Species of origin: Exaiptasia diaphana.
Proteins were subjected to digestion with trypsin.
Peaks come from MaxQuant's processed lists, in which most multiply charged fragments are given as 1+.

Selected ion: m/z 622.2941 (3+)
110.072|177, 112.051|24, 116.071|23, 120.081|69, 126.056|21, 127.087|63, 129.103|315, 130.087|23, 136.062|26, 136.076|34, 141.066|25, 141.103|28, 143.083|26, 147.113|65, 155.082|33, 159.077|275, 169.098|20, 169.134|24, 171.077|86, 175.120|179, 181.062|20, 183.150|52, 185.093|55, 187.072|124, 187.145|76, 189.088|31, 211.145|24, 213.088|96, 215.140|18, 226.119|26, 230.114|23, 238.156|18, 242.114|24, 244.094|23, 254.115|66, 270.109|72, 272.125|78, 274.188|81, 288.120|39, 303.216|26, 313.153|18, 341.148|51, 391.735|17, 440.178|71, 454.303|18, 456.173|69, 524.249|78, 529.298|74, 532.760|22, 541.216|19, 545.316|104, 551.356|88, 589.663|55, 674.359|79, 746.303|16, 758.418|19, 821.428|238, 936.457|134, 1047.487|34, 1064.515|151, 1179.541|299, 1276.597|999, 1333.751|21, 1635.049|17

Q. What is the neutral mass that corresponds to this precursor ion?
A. Taking the proton mass 1.00728 off the m/z and then multiplying by 3 gives 1863.860 Da.

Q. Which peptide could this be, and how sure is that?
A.
* DATSTIPDQDFENQKR (very strong)

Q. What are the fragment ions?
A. imm F = 120.08, a2 = 159.08, internal-TS-H2O = 171.08, y1 = 175.12, internal-IP-CO = 183.15, internal-PD-CO = 185.09, b2 = 187.07, internal-TI-CO = 187.15, internal-TS = 189.09, internal-IP = 211.15, internal-PD = 213.09, internal-TI = 215.14, internal-DQ = 244.09, b3-H2O = 270.11, b3 = 288.12, y2 = 303.22, internal-PDQ = 341.15, internal-PDQD = 456.17, y8-NH3++ = 524.25, y8++ = 532.76, y4 = 545.32, y5 = 674.36, y6 = 821.43, y7 = 936.46, y8-NH3 = 1047.49, y8 = 1064.52, y9 = 1179.54, y10 = 1276.60

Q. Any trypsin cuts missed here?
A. Total missed: 1 (after K15).